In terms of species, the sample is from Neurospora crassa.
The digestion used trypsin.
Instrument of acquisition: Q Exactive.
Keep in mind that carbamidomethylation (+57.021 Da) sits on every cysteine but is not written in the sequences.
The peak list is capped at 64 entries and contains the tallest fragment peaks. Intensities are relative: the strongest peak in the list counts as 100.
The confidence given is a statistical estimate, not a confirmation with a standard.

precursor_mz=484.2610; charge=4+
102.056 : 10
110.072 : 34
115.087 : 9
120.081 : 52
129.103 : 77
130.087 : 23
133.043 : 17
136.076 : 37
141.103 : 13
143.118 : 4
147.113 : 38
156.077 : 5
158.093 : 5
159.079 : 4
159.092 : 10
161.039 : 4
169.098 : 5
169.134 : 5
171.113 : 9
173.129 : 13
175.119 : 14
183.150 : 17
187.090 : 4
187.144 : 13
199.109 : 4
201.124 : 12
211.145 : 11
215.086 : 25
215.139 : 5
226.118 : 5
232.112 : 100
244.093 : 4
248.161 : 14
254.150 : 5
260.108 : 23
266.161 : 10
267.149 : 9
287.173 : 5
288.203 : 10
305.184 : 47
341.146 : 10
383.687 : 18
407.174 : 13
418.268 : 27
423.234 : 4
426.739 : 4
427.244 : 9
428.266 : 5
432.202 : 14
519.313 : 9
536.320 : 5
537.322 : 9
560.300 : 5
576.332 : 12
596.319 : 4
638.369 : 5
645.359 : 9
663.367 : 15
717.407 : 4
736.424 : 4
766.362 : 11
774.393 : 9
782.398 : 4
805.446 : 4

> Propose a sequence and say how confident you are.
1) CVFFHKPLLESGTLGTK [confident, 99%]

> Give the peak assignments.
immonium E: 102.056
immonium H: 110.072
immonium F: 120.081
y1-H2O: 129.103
y1-NH3: 130.087
a1: 133.043
internal LG-CO: 143.118
y1: 147.113
internal LG: 171.113
internal PL-CO: 183.150
internal TL-CO: 187.144
y4-NH3²⁺: 201.124
internal PL: 211.145
internal TL: 215.139
a2: 232.112
y2: 248.161
b2: 260.108
internal HK: 266.161
y3-H2O: 287.173
y3: 305.184
b3: 407.174
y4: 418.268
internal FFH: 432.202
y5: 519.313
internal FFHK: 560.300
y6: 576.332
y7-H2O: 645.359
y7: 663.367
y8-H2O: 774.393

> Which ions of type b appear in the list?
b2 and b3.

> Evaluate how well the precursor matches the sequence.
The calculated m/z comes out at 484.2606, for an error of +0.9 ppm.

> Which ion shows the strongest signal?
Identity of m/z 232.112: a2 - the first 2 residues (CV), charge 1+, minus CO.

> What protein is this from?
Ubiquitin-activating enzyme E1 1 (NCU04370, Q7RWR0), residues 565 to 581.